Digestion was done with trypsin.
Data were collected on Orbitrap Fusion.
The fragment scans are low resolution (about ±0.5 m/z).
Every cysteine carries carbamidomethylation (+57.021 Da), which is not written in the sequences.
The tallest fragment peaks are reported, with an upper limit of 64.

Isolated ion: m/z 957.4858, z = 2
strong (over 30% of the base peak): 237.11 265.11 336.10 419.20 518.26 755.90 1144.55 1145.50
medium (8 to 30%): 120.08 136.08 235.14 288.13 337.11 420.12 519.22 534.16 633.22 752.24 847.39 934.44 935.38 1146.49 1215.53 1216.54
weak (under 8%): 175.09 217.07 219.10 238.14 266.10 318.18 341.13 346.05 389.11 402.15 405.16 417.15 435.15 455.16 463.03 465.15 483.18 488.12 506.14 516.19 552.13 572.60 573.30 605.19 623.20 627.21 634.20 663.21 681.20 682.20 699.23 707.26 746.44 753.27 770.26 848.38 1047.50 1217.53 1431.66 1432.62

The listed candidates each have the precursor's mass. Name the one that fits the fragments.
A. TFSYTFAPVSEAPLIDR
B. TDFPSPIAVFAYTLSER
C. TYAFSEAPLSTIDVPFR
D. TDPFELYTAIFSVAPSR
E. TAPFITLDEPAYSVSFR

C fits best. Match counts for b and y ions: 3 for A, 4 for B, 17 for C, 3 for D and 2 for E.

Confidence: almost certain
Assigned peaks: imm F = 120.08; imm Y = 136.08; y(1) = 175.09; a(2) = 237.11; b(2) = 265.11; b(3)-H2O = 318.18; b(3) = 336.10; y(3)-NH3 = 402.15; y(3) = 419.20; y(3) iso1 = 420.12; a(4) = 455.16; b(4)-H2O = 465.15; b(4) = 483.18; y(4) = 518.26; y(4) iso1 = 519.22; b(5)-H2O = 552.13; y(5) = 633.22; y(5) iso1 = 634.20; b(6)-H2O = 681.20; b(6) = 699.23; y(6) = 746.44; b(7)-H2O = 752.24; b(7) = 770.26; y(7) = 847.39; y(7) iso1 = 848.38; y(8) = 934.44; y(8) iso1 = 935.38; y(9) = 1047.50; y(10) = 1144.55; y(10) iso1 = 1145.50; y(11) = 1215.53; y(11) iso1 = 1216.54; y(13) = 1431.66; y(13) iso1 = 1432.62